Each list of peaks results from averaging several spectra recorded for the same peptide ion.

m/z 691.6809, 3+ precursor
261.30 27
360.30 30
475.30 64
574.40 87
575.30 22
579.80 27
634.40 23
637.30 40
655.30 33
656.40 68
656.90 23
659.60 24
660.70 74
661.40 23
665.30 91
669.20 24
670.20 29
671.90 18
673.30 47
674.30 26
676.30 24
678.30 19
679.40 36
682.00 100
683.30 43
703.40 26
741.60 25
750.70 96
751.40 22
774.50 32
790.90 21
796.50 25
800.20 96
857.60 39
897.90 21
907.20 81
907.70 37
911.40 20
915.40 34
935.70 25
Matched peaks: y(3) +GGK (261.30), y(4) +V (360.30), y(5) +D (475.30), y(6) +V (574.40), b(6) (683.30), b(7) +L (796.50), b(8) +D (911.40), b(10)(2+) +SC(cam) (579.80), b(11)(2+) +D (637.30), b(13)(2+) +II (750.70), b(14)(2+) +V (800.20), b(15)(2+) +D (857.60), b(16)(2+) +V (907.20), b(17)(2+) +G (935.70), b(13)-H2O(2+) (741.60), b(14)-H2O(2+) (790.90), b(16)-H2O(2+) (897.90), y(17)(2+) or y(9) (915.40), y(6) iso1 (575.30)
Call: SRDPQVLDSC(cam)DIIVDVGGK
Estimated confidence: 0.99
Share of listed intensity explained: 51%; Source protein: MYG1 protein C694.04c (SPAC694.04c, Q9P7T6); Taxon: Schizosaccharomyces pombe

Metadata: Species of origin: Schizosaccharomyces pombe. Fragmentation | CID. Low-resolution MS/MS; allow 0.5 m/z on fragment masses.